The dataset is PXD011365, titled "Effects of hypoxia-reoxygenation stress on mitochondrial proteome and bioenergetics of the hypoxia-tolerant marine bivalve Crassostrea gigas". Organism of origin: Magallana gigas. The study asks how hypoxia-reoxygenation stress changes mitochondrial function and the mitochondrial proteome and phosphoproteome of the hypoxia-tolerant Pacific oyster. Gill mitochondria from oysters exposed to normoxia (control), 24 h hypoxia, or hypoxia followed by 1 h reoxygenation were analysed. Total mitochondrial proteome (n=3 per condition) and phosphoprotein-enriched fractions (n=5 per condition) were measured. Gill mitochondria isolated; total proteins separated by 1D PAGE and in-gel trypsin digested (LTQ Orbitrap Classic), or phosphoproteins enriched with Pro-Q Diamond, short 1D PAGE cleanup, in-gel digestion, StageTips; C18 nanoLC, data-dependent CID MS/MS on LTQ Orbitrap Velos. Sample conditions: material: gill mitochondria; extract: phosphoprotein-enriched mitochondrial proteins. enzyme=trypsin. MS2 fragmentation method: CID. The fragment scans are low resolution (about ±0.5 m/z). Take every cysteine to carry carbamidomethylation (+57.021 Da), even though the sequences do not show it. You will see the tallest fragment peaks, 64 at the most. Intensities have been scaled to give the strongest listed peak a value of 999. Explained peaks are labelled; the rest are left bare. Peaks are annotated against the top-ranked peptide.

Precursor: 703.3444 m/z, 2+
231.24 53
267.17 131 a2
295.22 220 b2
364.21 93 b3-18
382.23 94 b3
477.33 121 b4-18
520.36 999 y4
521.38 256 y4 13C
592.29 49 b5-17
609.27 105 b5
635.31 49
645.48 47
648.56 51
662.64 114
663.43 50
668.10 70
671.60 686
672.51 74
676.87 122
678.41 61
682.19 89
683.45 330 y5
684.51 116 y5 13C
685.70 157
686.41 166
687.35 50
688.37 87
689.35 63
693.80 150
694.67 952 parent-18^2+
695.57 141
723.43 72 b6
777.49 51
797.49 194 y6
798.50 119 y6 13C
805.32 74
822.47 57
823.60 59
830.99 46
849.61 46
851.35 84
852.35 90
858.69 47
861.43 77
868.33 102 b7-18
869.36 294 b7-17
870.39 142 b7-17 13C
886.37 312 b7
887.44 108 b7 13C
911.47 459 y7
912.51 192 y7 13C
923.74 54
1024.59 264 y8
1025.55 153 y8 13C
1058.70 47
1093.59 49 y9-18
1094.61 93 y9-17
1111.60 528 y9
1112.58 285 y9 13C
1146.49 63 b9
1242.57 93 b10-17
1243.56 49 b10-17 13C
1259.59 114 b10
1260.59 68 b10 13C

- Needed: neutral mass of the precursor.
  By the relation M = (m/z − 1.00728) × 2, M is 1404.674 Da.

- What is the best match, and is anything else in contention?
  #1 M(ox)FSLNNYPYIK: 99%

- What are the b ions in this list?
  b2, b3, b5, b6, b7, b9 and b10.

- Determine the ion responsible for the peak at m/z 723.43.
  At m/z 723.43 the ion is b6, which denotes the first 6 residues (MFSLNN), charge 1+.